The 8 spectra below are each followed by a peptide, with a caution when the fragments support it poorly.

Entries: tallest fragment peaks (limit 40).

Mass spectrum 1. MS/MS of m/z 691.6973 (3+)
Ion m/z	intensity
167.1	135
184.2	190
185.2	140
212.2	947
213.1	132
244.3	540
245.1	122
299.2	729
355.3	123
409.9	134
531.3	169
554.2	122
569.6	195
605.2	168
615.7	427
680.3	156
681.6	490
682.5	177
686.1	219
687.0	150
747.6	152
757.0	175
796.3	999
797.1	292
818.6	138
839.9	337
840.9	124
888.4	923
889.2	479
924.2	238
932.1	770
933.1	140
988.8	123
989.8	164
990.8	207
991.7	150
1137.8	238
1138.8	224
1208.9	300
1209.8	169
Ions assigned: [(244.3, "y2"), (681.6, "y6"), (818.6, "y7"), (409.9, "y7²⁺"), (990.8, "y9"), (1137.8, "y10"), (569.6, "y10²⁺"), (1208.9, "y11"), (605.2, "y11²⁺"), (747.6, "y14²⁺"), (796.3, "y15²⁺"), (531.3, "y15³⁺"), (839.9, "y16²⁺"), (888.4, "y17²⁺"), (988.8, "y19²⁺"), (212.2, "b2"), (299.2, "b3"), (355.3, "y3-NH3"), (184.2, "a2"), (686.1, "parent-H2O³⁺"), (682.5, "y6 M+1"), (991.7, "y9 M+1"), (1209.8, "y11 M+1")]
Top candidate: PNSPSPTALAFGDHPIVQPK
Certainty: very strong
Other contenders: n/a

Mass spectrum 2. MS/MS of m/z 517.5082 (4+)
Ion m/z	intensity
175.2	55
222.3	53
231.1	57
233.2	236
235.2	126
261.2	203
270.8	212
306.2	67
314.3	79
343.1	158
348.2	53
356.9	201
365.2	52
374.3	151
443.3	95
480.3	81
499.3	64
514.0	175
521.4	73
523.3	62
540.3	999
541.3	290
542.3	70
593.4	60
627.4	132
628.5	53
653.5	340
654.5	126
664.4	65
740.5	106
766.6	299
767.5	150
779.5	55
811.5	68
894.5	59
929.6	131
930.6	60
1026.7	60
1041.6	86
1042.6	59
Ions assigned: [(175.2, "y1"), (306.2, "y2"), (443.3, "y3"), (222.3, "y3²⁺"), (540.3, "y4"), (270.8, "y4²⁺"), (653.5, "y5"), (766.6, "y6"), (929.6, "y7"), (1026.7, "y8"), (514.0, "y8²⁺"), (343.1, "y8³⁺"), (664.4, "y11²⁺"), (499.3, "b4"), (627.4, "b5"), (314.3, "b5²⁺"), (740.5, "b6"), (811.5, "b7"), (1041.6, "b9"), (521.4, "b9²⁺"), (523.3, "y4-NH3"), (235.2, "a2"), (541.3, "y4 M+1"), (628.5, "b5 M+1"), (654.5, "y5 M+1"), (767.5, "y6 M+1"), (930.6, "y7 M+1"), (1042.6, "b9 M+1")]
Top candidate: FDVHQLAN[Deamidated]DPYLLPHMR
Certainty: strong
Other contenders: n/a

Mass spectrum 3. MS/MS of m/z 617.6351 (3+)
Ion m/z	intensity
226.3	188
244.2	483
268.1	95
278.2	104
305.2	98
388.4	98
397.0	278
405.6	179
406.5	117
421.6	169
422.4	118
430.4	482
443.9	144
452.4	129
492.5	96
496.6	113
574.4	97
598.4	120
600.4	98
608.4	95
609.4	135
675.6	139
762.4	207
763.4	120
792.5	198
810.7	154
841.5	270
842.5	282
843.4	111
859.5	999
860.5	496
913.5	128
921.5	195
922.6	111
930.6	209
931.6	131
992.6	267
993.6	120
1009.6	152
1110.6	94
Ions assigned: no ion series assigned
Top candidate: unassigned

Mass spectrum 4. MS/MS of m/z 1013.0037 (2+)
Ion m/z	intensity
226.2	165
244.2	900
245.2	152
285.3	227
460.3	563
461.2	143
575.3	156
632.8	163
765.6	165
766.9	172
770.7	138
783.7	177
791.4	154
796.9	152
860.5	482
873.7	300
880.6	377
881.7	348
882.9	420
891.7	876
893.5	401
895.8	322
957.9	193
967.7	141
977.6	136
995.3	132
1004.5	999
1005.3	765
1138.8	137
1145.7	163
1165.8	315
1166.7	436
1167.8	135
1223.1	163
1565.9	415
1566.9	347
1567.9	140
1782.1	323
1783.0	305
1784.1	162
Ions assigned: [(244.2, "y2"), (460.3, "y4"), (575.3, "y5"), (860.5, "y8"), (285.3, "b2"), (765.6, "b7"), (1165.8, "b11"), (1565.9, "b15"), (783.7, "b15²⁺"), (1782.1, "b17"), (891.7, "b17²⁺"), (226.2, "y2-H2O"), (1004.5, "parent-H2O²⁺"), (461.2, "y4 M+1"), (1566.9, "b15 M+1"), (1783.0, "b17 M+1")]
Top candidate: RKPPTANNSQAPSTN[Deamidated]SEPK
Certainty: moderate
Other contenders: RKPPTANN[Deamidated]SQAPSTNSEPK (very weak)
Positional isomers that this scan does not fully resolve.

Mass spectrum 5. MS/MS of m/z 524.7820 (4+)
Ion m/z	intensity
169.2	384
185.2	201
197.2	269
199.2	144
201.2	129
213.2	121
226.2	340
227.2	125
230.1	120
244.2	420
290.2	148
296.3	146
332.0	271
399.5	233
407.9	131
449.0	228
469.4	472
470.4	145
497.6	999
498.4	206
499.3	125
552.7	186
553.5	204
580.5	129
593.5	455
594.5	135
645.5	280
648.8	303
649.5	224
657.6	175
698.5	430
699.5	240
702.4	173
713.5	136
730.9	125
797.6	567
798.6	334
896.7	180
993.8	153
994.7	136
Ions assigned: [(244.2, "y2"), (469.4, "y4"), (698.5, "y6"), (797.6, "y7"), (399.5, "y7²⁺"), (896.7, "y8"), (449.0, "y8²⁺"), (993.8, "y9"), (497.6, "y9²⁺"), (332.0, "y9³⁺"), (713.5, "b6"), (407.9, "b7²⁺"), (552.7, "b9²⁺"), (226.2, "y2-H2O"), (580.5, "y5-NH3"), (470.4, "y4 M+1"), (699.5, "y6 M+1"), (798.6, "y7 M+1")]
Top candidate: IKELN[Deamidated]NTC[Carbamidomethyl]EPVVTQPKPK
Certainty: weak
Other contenders: IKELNN[Deamidated]TC[Carbamidomethyl]EPVVTQPKPK (weak)
Positional isomers that this scan does not fully resolve.

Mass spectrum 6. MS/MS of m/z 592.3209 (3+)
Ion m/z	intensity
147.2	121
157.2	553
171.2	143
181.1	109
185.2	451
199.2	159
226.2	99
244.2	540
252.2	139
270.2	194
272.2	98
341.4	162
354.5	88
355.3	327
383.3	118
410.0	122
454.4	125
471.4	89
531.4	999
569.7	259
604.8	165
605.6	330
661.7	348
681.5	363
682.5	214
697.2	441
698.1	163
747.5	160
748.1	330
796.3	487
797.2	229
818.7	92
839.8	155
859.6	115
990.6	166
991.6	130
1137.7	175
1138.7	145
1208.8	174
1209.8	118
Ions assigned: [(147.2, "y1"), (244.2, "y2"), (471.4, "y4"), (681.5, "y6"), (341.4, "y6²⁺"), (818.7, "y7"), (410.0, "y7²⁺"), (990.6, "y9"), (1137.7, "y10"), (569.7, "y10²⁺"), (1208.8, "y11"), (604.8, "y11²⁺"), (661.7, "y12²⁺"), (697.2, "y13²⁺"), (747.5, "y14²⁺"), (796.3, "y15²⁺"), (531.4, "y15³⁺"), (839.8, "y16²⁺"), (185.2, "b2"), (383.3, "b4"), (226.2, "y2-H2O"), (157.2, "a2"), (355.3, "y3-NH3 or a4"), (454.4, "b5 or y4-NH3"), (991.6, "y9 M+1"), (1138.7, "y10 M+1"), (1209.8, "y11 M+1")]
Top candidate: PSPTALAFGDHPIVQPK
Certainty: very strong
Other contenders: n/a

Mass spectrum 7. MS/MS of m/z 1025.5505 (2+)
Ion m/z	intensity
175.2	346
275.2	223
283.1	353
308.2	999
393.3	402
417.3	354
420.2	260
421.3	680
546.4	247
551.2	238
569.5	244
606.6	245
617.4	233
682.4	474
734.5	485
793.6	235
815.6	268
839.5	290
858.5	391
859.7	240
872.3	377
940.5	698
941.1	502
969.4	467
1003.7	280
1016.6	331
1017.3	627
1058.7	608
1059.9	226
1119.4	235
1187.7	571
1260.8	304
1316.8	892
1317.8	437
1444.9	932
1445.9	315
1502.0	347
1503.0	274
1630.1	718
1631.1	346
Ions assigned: [(175.2, "y1"), (417.3, "y3"), (546.4, "y4"), (617.4, "y5"), (858.5, "y7"), (1058.7, "y9"), (1187.7, "y10"), (1316.8, "y11"), (1444.9, "y12"), (1630.1, "y13"), (815.6, "y13²⁺"), (872.3, "y14²⁺"), (940.5, "y15²⁺"), (969.4, "y16²⁺"), (308.2, "b3"), (421.3, "b4"), (606.6, "b5"), (734.5, "b6"), (1016.6, "parent-H2O²⁺"), (859.7, "y7 M+1"), (1059.9, "y9 M+1"), (1317.8, "y11 M+1"), (1445.9, "y12 M+1"), (1631.1, "y13 M+1")]
Top candidate: LGHLK[Carbamidomethyl]KEEAEIQAELER
Certainty: weak
Other contenders: LGHLKK[Carbamidomethyl]EEAEIQAELER (very weak)
Positional isomers that this scan does not fully resolve.

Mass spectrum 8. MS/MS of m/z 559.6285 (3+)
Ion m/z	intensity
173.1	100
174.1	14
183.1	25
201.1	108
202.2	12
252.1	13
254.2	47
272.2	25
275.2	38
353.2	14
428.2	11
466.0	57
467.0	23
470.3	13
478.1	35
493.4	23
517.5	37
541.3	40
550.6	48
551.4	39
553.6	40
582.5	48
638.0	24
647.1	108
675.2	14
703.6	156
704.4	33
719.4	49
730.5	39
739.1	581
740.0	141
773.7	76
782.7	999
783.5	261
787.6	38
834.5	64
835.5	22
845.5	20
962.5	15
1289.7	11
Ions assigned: [(275.2, "y2"), (517.5, "y4"), (719.4, "y6"), (834.5, "y7"), (962.5, "y8"), (582.5, "y10²⁺"), (647.1, "y11²⁺"), (703.6, "y12²⁺"), (739.1, "y13²⁺"), (782.7, "y14²⁺"), (201.1, "b2"), (272.2, "b3"), (183.1, "b2-H2O"), (254.2, "b3-H2O"), (173.1, "a2"), (553.6, "parent-H2O³⁺"), (835.5, "y7 M+1")]
Top candidate: ISALENSKN[Deamidated]SDLEKK
Certainty: very strong
Other contenders: n/a

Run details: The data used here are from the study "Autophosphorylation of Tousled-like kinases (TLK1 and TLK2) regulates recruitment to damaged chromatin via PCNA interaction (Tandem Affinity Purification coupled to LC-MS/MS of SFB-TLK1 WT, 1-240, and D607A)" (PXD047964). Taxon: Homo sapiens. SFB-tagged TLK1 baits purified by streptavidin then S-protein agarose from HEK293T lysates; short in-gel trypsin digestion, C18 desalting; nanoLC on CSH C18 column, Orbitrap Fusion Lumos, data-dependent top-10 HCD. Peptides were generated by digestion with trypsin. Instrument used: Orbitrap Fusion Lumos. The fragment scans are low resolution (about ±0.5 m/z).